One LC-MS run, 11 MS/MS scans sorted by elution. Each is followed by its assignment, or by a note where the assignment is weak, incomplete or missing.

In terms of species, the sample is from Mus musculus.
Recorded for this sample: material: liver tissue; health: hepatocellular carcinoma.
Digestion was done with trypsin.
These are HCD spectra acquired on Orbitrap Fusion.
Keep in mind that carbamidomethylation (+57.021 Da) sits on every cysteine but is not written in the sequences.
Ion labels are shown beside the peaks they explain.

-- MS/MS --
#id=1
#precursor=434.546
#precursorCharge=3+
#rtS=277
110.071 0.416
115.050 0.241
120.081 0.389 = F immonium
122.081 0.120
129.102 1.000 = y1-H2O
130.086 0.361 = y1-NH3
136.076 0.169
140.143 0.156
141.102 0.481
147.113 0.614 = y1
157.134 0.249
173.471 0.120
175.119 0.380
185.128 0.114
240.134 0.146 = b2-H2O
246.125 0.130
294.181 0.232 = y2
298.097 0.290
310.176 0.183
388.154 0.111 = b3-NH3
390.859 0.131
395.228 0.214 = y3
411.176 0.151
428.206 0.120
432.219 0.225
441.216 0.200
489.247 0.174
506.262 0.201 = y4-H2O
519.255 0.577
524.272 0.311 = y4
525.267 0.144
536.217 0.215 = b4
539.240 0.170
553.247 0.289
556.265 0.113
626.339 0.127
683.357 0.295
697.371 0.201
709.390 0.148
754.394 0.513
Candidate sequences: {"KEM(+15.99)MK(+114.04)ETFK": "good, 85%", "KEMM(+15.99)K(+114.04)ETFK": "speculative, 10%"}
Same sequence; the site is what is uncertain.
Mods: oxidation on M3 and a diglycine remnant of ubiquitin on K5 | Explained intensity: 36% | Protein's organism: Mus musculus

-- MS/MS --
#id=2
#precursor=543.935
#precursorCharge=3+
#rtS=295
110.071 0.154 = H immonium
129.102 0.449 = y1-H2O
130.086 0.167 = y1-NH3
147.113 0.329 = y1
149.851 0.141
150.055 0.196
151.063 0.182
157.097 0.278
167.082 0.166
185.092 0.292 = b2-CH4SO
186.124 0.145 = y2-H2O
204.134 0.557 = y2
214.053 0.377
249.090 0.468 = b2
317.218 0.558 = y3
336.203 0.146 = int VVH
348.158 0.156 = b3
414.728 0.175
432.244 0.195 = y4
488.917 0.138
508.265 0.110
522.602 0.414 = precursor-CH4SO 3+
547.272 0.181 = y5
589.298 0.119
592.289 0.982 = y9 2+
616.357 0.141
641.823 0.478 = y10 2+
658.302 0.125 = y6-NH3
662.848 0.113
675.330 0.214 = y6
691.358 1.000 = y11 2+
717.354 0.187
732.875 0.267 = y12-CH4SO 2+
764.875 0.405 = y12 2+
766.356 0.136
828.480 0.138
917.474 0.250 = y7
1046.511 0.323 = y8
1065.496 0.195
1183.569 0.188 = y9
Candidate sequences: {"TM(+15.99)VVHEK(+114.04)QDDLGK": "firm, 99%"}
Mods: oxidation on M2 and a diglycine remnant of ubiquitin on K7 | Explained intensity: 75% | Protein's organism: Mus musculus

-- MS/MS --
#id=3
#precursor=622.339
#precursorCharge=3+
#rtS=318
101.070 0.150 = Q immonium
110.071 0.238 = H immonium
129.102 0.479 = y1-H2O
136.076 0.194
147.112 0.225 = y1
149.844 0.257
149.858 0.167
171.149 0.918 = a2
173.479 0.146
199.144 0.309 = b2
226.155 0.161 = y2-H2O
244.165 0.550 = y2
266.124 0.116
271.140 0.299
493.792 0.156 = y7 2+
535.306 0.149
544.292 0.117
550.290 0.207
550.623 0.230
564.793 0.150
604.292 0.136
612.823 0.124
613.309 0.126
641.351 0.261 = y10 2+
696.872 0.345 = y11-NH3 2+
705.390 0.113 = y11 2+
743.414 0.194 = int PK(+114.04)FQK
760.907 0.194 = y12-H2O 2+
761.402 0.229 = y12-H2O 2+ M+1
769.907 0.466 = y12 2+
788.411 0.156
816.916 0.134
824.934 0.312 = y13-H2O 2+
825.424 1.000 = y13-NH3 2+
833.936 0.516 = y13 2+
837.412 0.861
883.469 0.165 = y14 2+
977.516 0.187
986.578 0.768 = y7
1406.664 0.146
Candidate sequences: {"VVQEQGTHPK(+114.04)FQKPK": "tentative, 60%", "VVQEQGTHPKFQK(+114.04)PK": "tentative, 40%"}
Same sequence; the site is what is uncertain.
Protein's organism: Mus musculus

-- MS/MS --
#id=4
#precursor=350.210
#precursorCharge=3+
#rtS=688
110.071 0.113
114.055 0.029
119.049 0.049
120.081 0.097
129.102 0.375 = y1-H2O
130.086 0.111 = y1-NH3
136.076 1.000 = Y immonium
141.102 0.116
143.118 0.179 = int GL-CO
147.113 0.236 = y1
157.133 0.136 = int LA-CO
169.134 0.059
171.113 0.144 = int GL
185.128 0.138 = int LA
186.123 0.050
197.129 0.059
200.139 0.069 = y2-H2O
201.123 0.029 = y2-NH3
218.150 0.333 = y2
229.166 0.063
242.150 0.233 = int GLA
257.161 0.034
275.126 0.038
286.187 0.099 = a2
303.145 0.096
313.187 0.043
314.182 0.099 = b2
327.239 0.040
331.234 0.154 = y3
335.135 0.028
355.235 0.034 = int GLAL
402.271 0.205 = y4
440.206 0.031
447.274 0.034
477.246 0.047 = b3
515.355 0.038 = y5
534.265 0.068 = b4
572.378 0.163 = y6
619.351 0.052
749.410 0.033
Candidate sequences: {"K(+114.04)AYGLALAK": "firm, 99%"}
Mods: a diglycine remnant of ubiquitin on K1 | Explained intensity: 79% | Protein's organism: Mus musculus

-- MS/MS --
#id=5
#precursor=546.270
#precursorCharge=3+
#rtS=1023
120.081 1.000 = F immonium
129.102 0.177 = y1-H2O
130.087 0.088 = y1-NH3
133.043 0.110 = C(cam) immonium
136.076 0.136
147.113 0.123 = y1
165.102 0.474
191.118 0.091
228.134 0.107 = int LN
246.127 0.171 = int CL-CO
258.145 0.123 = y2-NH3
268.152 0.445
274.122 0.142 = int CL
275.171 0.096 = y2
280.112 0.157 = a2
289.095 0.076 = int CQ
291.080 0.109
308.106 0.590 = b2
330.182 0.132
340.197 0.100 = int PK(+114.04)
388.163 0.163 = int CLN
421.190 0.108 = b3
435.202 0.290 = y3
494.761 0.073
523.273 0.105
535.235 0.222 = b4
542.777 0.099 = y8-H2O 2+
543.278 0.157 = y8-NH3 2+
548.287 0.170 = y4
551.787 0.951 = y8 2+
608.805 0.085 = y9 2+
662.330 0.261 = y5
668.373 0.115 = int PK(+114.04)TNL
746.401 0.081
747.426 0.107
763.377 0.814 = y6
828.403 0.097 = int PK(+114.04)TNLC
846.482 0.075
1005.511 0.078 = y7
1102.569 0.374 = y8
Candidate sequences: {"FCLNPK(+114.04)TNLCQK": "firm, 99%"}
Mods: a diglycine remnant of ubiquitin on K6 | Explained intensity: 79% | Protein's organism: Mus musculus

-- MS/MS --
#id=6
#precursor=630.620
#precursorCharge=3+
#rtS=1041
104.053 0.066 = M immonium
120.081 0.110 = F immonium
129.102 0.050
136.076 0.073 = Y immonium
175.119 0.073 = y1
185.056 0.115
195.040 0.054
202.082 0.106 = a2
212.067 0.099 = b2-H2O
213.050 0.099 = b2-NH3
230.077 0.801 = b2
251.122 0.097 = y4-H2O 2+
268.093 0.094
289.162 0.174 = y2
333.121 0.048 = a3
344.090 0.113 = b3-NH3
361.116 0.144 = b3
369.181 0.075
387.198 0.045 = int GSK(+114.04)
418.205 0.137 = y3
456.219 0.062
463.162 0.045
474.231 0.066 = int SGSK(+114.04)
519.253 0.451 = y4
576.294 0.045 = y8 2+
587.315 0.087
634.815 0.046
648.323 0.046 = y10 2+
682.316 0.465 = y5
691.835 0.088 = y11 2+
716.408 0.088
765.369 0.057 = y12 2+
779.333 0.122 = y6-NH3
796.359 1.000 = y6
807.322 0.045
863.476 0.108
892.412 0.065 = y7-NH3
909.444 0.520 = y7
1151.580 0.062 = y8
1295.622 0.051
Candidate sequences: {"DNMFSGSK(+114.04)INYTENR": "firm, 99%"}
Mods: a diglycine remnant of ubiquitin on K8 | Explained intensity: 85%

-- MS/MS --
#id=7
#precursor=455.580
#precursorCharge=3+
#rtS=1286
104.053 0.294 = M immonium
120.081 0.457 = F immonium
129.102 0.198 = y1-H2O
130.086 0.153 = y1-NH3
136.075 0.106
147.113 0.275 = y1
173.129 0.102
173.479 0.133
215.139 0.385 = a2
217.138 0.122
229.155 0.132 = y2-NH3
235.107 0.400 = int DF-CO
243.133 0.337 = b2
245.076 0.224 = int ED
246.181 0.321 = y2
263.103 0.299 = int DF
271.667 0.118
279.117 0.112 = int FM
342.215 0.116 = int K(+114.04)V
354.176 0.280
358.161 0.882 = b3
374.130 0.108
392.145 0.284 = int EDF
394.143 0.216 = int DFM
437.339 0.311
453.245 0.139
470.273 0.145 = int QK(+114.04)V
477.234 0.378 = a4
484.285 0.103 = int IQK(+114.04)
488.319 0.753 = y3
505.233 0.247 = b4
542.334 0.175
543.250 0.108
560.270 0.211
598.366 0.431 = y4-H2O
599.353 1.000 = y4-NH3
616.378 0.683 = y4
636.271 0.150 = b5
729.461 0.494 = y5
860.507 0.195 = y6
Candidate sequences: {"LEDFMIQK(+114.04)VK": "firm, 99%"}
Mods: a diglycine remnant of ubiquitin on K8 | Explained intensity: 83%

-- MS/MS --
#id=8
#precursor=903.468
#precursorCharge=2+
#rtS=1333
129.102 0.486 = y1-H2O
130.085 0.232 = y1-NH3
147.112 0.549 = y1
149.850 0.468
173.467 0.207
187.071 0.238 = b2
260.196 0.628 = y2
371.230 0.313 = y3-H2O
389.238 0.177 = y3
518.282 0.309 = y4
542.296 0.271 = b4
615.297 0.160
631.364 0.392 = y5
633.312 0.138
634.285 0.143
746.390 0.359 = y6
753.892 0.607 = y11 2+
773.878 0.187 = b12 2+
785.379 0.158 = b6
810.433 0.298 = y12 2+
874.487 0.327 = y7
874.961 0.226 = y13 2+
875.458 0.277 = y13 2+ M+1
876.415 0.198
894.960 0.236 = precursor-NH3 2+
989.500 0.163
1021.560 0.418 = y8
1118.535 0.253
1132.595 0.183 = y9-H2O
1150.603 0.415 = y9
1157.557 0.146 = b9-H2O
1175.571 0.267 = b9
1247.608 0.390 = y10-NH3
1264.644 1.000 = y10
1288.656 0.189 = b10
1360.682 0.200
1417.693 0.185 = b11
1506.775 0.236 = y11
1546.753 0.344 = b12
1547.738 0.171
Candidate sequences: {"GEIK(+114.04)NEFKDIEEIK": "firm, 99%"}
Mods: a diglycine remnant of ubiquitin on K4 | Explained intensity: 83%

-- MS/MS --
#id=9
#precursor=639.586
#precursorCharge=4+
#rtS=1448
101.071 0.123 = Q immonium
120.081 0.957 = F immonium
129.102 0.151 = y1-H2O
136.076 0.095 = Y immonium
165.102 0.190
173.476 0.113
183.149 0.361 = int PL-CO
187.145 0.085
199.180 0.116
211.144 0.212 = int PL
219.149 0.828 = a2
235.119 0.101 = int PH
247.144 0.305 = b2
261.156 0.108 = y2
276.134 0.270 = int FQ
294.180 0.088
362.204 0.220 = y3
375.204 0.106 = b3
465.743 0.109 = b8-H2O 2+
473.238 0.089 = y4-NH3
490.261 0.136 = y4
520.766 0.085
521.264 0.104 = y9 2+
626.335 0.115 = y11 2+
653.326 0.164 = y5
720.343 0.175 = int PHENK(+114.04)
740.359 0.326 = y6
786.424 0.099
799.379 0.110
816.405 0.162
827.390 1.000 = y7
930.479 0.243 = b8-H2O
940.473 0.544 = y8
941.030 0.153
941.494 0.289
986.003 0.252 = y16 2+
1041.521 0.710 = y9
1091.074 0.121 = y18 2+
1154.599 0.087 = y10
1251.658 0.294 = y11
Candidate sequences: {"VFQPLPHENK(+114.04)PLTLSSYQTNK": "firm, 99%"}
Mods: a diglycine remnant of ubiquitin on K10 | Explained intensity: 85% | Protein's organism: Mus musculus

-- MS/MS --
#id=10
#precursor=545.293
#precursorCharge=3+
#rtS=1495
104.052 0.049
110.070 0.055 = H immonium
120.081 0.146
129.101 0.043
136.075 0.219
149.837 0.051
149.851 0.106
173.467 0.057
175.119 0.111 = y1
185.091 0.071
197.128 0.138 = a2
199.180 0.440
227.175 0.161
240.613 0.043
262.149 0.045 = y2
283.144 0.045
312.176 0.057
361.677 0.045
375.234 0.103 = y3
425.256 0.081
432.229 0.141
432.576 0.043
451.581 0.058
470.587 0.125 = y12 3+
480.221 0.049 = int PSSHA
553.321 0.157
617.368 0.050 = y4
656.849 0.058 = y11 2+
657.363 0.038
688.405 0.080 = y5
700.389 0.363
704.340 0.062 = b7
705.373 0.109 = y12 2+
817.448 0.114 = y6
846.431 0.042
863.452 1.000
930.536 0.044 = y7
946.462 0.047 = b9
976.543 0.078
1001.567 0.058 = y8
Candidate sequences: {"(-17.03)-QLPSSHALEAK(+114.04)LSR": "firm, 99%"}
Mods: cyclisation to pyroglutamate on the N-terminus and a diglycine remnant of ubiquitin on K11 | Explained intensity: 26% | Protein's organism: Mus musculus

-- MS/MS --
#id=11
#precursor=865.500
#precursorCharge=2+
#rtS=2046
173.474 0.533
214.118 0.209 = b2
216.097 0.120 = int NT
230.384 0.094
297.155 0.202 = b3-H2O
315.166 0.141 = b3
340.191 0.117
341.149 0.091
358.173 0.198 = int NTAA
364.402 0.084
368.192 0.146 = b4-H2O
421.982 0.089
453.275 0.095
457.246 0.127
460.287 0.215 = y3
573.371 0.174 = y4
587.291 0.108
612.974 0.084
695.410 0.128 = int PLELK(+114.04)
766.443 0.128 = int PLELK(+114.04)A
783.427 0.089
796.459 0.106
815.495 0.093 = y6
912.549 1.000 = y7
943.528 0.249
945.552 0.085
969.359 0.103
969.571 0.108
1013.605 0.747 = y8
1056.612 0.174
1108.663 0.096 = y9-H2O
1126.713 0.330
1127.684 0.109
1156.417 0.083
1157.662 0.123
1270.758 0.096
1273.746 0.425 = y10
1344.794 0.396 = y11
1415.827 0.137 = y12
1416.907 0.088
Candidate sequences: {"VNTAAFLTPLELK(+114.04)AK": "good, 85%", "VNTAAFLTPLELKAK(+114.04)": "speculative, 15%"}
Same sequence; the site is what is uncertain.
Mods: a diglycine remnant of ubiquitin on K13 | Explained intensity: 59% | Protein's organism: Mus musculus